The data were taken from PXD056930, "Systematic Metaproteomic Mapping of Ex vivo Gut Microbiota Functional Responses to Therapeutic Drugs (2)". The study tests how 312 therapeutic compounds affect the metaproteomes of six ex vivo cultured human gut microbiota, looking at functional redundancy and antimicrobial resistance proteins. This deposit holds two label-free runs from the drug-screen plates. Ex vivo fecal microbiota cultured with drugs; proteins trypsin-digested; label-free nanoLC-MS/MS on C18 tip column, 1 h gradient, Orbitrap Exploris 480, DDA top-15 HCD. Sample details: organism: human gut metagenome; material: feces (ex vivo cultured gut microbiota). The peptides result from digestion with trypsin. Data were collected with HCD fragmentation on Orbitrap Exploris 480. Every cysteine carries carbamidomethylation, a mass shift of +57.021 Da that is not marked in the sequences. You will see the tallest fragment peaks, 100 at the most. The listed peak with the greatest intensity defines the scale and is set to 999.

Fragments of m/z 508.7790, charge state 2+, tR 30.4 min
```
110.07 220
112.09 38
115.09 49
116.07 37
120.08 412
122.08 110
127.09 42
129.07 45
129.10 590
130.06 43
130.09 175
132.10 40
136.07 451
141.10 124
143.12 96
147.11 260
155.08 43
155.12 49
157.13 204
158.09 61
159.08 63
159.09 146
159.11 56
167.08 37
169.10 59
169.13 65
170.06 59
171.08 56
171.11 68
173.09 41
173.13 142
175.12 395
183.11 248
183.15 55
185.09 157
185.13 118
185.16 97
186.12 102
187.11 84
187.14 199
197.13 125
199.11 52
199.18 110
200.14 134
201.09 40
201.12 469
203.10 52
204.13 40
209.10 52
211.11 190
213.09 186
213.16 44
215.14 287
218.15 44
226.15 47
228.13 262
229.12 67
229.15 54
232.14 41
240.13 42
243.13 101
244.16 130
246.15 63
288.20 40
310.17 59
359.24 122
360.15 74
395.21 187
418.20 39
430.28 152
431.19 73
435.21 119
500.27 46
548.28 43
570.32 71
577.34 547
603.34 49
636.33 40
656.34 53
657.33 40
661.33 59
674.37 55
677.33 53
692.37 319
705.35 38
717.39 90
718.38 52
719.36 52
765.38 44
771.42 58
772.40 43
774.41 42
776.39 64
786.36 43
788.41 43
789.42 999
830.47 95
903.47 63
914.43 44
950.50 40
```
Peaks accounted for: 175.12: y1+, 246.15: y2+, 359.24: y3+, 430.28: y4+, 577.34: y5+, 692.37: y6+, 789.42: y7+, 395.21: y7++, 903.47: y8+, 228.13: b2+, 158.09: y1-NH3+, 772.40: y7-NH3+, 211.11: b2-NH3+, 200.14: a2+, 360.15: int PDF, 431.19: int PDFA, 112.09: imm(R-NH3), 120.08: imm(F)
Potential peptides:
1. INPDFALAR [very high, 99%]
Elemental formula: C46H73N13O13
Monoisotopic mass: 1015.5451 Da
Precursor mass error: -1.6 ppm
Share of listed intensity explained: 34%
Bonds covered: 8 of 8